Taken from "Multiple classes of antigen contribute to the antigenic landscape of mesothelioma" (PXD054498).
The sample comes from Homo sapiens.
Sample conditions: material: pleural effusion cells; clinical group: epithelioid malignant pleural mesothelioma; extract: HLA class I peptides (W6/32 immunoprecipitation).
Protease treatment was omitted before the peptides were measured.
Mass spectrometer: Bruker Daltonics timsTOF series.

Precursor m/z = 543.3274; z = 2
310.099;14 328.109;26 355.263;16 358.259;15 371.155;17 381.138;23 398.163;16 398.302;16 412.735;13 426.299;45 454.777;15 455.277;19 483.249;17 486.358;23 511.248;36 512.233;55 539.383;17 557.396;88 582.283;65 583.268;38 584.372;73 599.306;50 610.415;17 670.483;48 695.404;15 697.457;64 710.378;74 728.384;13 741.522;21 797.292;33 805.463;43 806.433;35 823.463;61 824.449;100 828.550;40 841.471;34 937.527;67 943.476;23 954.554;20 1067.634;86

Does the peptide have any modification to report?
No, there is none to report.

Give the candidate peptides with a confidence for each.
- QESALAKLLL	confident, 99%

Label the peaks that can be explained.
328.109,b3-NH3
355.263,internal KLL
358.259,y3
398.163,b4-H2O
412.735,b8-NH3^2
426.299,internal LAKL
486.358,y4
511.248,b5-H2O
512.233,b5-NH3
557.396,y5
582.283,b6-H2O
583.268,b6-NH3
670.483,y6
710.378,b7-H2O
728.384,b7
741.522,y7
823.463,b8-H2O
824.449,b8-NH3
828.550,y8
841.471,b8
937.527,b9-NH3
954.554,b9

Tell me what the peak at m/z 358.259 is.
m/z 358.259 = y3; the last 3 residues (LLL), charge 1+.

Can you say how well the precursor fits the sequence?
Referenced to the computed m/z of 543.3319, the error is -8.2 ppm.

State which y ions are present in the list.
y3, y4, y5, y6, y7 and y8.

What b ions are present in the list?
b7, b8 and b9.